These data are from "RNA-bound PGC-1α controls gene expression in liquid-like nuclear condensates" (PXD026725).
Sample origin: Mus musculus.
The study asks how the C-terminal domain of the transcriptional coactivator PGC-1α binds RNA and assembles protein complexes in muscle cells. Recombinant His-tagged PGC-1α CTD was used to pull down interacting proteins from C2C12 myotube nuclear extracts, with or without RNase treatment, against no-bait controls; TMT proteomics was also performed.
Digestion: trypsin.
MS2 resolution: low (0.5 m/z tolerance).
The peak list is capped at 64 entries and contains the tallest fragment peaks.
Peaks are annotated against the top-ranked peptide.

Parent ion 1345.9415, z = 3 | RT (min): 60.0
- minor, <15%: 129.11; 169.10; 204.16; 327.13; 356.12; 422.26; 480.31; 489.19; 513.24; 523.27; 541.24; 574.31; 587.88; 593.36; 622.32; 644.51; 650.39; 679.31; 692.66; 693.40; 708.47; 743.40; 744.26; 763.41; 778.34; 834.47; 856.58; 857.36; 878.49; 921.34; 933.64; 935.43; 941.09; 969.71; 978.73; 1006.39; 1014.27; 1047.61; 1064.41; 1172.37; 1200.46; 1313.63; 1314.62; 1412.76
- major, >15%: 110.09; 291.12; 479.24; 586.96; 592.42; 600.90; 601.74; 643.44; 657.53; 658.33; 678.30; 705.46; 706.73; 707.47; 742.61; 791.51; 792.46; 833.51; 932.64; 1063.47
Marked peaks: 204.16 = y(2) | 291.12 = y(3) | 422.26 = y(4) | 479.24 = y(5) | 592.42 = y(6) | 705.46 = y(7) | 833.51 = y(8) | 932.64 = y(9) | 1047.61 = y(10) | 941.09 = y(17)++ | 541.24 = b(6) | 678.30 = b(7) | 878.49 = b(9) | 935.43 = b(10) | 1063.47 = b(11) | 1200.46 = b(12) | 600.90 = b(12)++ | 1313.63 = b(13) | 657.53 = b(13)++ | 1412.76 = b(14) | 706.73 = b(14)++ | 742.61 = b(15)++ | 856.58 = b(17)++ | 921.34 = b(18)++ | 978.73 = b(19)++ | 1014.27 = b(20)++ | 129.11 = y(1)-H2O | 574.31 = y(6)-H2O | 327.13 = b(4)-H2O | 523.27 = b(6)-H2O | 969.71 = b(19)-H2O++ | 513.24 = a(6) | 650.39 = a(7) | 763.41 = a(8) | 791.51 = b(8) or b(23)+++ | 110.09 = immonium H | 480.31 = y(5) M+1 | 593.36 = y(6) M+1 | 679.31 = b(7) M+1 | 834.47 = y(8) M+1 | 933.64 = y(9) M+1 | 1064.41 = b(11) M+1 | 1314.62 = b(13) M+1
Best match: C(pyrocam)GSGPVHISGQHLVAVEEDAESEDEDEEDVKLLGMSGK (0.70)